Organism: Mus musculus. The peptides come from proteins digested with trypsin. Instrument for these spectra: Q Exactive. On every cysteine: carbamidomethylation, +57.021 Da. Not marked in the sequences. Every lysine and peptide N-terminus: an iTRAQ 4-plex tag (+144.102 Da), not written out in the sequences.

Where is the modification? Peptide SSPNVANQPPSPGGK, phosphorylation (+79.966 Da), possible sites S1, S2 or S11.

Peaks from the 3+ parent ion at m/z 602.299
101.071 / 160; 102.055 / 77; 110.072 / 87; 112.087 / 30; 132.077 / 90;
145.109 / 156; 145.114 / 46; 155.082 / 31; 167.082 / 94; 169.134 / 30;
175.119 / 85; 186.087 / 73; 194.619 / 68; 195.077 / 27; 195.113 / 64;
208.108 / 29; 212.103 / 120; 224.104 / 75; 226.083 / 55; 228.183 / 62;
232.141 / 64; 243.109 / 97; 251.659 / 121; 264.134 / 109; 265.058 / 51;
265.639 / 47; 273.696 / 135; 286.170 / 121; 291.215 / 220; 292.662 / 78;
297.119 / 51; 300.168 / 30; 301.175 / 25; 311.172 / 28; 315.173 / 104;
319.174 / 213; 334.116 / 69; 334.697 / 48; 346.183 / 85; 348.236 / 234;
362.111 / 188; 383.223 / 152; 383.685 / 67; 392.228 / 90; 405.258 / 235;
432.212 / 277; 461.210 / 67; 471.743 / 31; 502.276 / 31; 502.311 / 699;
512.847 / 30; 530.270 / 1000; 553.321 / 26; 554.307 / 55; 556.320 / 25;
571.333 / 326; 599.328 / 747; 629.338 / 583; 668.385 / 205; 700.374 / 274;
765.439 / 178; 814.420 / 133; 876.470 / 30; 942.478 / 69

The peptide is SSPNVANQPPS(+79.97)PGGK; the site is S11. Compatible with y7^2 at 432.212, b4 at 530.270 and b5 at 629.338: S11. Not compatible: S2. S11, not S1, is consistent with y7^2 at 432.212, b4 at 530.270 and b5 at 629.338.

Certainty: 99%
Fragment assignments: imm(Q) at 101.071; tag ion at 145.109; PG internal at 155.082; AN internal at 186.087; y3-NH3^2 at 194.619; PP internal at 195.113; PN internal at 212.103; b1 at 232.141; NQ internal at 243.109; y4^2 at 251.659; PS(+79.97) internal at 265.058; y5-H3PO4^2 at 286.170; y1 at 291.215; PNV internal at 311.172; b2 at 319.174; y6-H3PO4^2 at 334.697; y2 at 348.236; PPS(+79.97) internal at 362.111; y7-H3PO4^2 at 383.223; y6^2 at 383.685; y3 at 405.258; y7^2 at 432.212; a4 at 502.276; y4 at 502.311; b4 at 530.270; y5-H3PO4 at 571.333; b5 at 629.338; y6-H3PO4 at 668.385; b6 at 700.374; y7-H3PO4 at 765.439; b7 at 814.420; b8 at 942.478